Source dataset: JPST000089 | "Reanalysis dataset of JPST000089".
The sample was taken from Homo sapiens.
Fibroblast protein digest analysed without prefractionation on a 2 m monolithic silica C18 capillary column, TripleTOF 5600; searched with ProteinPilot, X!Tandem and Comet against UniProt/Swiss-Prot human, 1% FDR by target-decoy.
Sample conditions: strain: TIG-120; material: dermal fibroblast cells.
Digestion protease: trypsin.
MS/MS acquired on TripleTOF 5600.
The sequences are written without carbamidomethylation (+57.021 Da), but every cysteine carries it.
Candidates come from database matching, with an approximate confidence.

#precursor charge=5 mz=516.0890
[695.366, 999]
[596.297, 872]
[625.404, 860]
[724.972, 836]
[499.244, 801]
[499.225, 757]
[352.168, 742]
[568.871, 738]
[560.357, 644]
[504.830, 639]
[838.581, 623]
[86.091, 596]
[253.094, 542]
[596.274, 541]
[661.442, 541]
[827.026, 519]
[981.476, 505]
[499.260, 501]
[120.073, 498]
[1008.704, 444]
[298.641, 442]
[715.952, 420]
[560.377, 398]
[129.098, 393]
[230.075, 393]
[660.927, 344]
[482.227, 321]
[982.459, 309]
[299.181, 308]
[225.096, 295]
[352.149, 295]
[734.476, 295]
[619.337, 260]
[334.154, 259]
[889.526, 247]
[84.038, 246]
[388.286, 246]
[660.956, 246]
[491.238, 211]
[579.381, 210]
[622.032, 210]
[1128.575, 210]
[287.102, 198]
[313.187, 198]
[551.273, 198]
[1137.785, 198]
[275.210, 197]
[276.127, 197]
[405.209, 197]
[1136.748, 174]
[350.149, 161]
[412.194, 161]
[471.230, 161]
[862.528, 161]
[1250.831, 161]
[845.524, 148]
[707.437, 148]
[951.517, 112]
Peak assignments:
b6	695.366
y11²⁺	625.404
y13²⁺	724.972
b4	499.225
b3	352.168
y10²⁺	568.871
y10-NH3²⁺	560.357
y9²⁺	504.830
y7	838.581
b2	253.094
b5	596.274
y15²⁺	827.026
b9	981.476
y9	1008.704
b5²⁺	298.641
y13-H2O²⁺	715.952
y12²⁺	660.927
b9-H2O²⁺	482.227
internal LQG	299.181
a2	225.096
b3-H2O	334.154
y3	388.286
b9²⁺	491.238
b10	1128.575
internal NDG	287.102
internal QAL	313.187
y2	275.210
b7²⁺	405.209
y10	1136.748
y6-H2O	707.437
Interpretation: DHVFPVNDGFQALQGIIHSILKK
Confidence in the match: 99%
Also possible: -
Mods: none; Elemental formula: C119H186N32O32; Precursor mass error: +6.8 ppm; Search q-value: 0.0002; Taxon: Homo sapiens; Precursor neutral mass: 2575.409 Da; Order taken from the database: D1-H2, G15-I16, I17-I20